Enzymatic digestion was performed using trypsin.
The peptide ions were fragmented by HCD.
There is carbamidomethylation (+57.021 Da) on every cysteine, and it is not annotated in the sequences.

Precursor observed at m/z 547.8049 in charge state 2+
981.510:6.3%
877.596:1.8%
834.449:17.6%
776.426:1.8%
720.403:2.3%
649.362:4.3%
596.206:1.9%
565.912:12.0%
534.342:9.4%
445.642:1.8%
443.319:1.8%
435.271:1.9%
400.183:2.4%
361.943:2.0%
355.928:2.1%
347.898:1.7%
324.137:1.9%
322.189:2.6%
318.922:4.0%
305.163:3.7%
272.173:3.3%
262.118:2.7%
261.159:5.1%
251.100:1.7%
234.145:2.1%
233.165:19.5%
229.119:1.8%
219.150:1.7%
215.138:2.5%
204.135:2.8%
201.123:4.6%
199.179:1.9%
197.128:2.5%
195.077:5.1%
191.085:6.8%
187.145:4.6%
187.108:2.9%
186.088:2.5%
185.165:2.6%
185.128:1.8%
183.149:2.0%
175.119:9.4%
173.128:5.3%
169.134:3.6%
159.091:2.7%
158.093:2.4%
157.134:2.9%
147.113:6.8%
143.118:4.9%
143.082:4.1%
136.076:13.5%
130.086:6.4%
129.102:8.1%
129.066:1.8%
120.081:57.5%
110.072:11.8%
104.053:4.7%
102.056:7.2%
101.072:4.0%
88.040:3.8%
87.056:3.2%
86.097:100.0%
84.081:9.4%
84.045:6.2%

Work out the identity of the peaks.
y1 +R 175.119 | y2 +F 322.189 | y3 +I 435.271 | y4 +V 534.342 | y5 +D 649.362 | y6 +A 720.403 | y7 +N 834.449 | y8 +F 981.510 | b2 +IF 261.159 | y1-17 158.093 | y2-17 305.163 | a2 233.165 | internal-NA 186.088 | internal-FN 262.118 | internal-NADV 400.183 | imm(L/I) 86.097 | imm(N) 87.056 | imm(D) 88.040 | imm(F) 120.081

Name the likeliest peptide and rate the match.
IFNADVIFR [confident, 99%]

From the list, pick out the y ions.
y1, y2, y3, y4, y5, y6, y7 and y8.

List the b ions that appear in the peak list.
b2.

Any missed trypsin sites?
None present.

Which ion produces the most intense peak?
The peak at m/z 86.097 belongs to imm(L/I), i.e. the immonium ion of leucine or isoleucine.